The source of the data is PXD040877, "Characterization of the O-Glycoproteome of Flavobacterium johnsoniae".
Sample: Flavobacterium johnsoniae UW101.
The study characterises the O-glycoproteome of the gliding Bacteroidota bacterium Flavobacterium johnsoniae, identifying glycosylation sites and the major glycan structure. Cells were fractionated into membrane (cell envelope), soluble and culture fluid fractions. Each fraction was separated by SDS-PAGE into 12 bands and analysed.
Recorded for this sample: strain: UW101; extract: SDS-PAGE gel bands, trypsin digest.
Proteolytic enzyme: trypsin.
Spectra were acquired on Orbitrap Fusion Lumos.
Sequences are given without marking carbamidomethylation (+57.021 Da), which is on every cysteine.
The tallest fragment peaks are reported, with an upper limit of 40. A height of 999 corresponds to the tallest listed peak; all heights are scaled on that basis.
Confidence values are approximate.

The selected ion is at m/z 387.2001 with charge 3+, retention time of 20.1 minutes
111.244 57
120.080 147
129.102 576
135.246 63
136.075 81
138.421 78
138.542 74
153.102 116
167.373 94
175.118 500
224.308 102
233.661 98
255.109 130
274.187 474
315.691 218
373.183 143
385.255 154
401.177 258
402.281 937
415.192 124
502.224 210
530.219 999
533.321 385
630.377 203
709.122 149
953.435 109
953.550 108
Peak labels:
175.12: y1 +R
274.19: y2 +V
402.28: y3 +K
533.32: y4 +M
630.38: y5 +P
315.69: y5++
401.18: b3 +DRE
530.22: b4 +E
385.26: y3-NH3
255.11: b2-NH3
373.18: a3
502.22: a4
415.19: int REE
Best candidate: DREEPMKVR 0.99
Mods: none
Monoisotopic mass: 1158.5815 Da
Mass error: -2.6 ppm
Share of listed intensity explained: 72%
Neutral mass: 1158.578 Da